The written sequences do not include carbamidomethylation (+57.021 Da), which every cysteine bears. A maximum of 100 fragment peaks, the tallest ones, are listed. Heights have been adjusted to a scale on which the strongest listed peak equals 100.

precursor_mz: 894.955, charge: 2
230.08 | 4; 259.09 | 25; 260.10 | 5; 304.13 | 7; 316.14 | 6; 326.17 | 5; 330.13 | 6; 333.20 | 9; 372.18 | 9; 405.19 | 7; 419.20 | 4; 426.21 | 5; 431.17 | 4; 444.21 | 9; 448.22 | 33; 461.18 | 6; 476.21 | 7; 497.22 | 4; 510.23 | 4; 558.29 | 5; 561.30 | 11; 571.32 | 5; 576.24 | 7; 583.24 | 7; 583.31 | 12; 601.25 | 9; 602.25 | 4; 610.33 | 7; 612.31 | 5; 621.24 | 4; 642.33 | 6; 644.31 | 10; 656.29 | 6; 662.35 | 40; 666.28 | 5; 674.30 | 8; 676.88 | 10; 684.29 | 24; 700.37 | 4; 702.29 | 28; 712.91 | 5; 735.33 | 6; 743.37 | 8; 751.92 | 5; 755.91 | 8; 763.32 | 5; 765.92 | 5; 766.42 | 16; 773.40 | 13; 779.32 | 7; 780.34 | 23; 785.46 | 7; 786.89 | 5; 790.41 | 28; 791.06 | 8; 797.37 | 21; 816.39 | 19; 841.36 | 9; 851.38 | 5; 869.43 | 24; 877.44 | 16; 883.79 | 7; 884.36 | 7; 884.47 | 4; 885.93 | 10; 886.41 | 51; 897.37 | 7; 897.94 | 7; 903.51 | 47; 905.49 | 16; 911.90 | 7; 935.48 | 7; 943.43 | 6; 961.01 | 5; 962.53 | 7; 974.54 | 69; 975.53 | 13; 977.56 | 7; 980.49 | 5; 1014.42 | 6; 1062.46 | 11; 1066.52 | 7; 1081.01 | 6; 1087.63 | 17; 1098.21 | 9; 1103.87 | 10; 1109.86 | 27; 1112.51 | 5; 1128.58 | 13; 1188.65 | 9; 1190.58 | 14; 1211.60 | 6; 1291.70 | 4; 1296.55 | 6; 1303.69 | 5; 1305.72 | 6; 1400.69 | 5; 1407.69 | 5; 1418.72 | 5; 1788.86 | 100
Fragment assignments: 333.20 y2 +WK, 448.22 y3 +D, 561.30 y4 +I, 662.35 y5 +T, 790.41 y6 +Q, 903.51 y7 +L, 974.54 y8 +A, 1087.63 y9 +I, 1188.65 y10 +T, 1303.69 y11 +D, 765.92 y13 2+ +LN, 259.09 b2 +EE, 372.18 b3 +L, 601.25 b5 +ND, 702.29 b6 +T, 886.41 b8 +IA, 773.40 y6-NH3, 1400.69 y12-NH3, 700.37 y12-H2O 2+, 583.24 b5-H2O, 684.29 b6-H2O, 797.37 b7-H2O, 1211.60 b11-NH3, 674.30 a6, 444.21 int(LNDT)
Peptide matches:
1) EELNDTIALQTIDWK | 0.99
Modifications: none
Monoisotopic mass: 1787.8941 Da
Matched intensity: 42%
Backbone bonds with an ion: 12 of 14
Measured neutral mass: 1787.895 Da
Residues whose order the peaks leave open: W14-K15

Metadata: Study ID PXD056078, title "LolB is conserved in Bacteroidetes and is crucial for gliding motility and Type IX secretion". Sample origin: Flavobacterium johnsoniae. Enzyme used for proteolysis: trypsin. Data acquired on timsTOF Pro.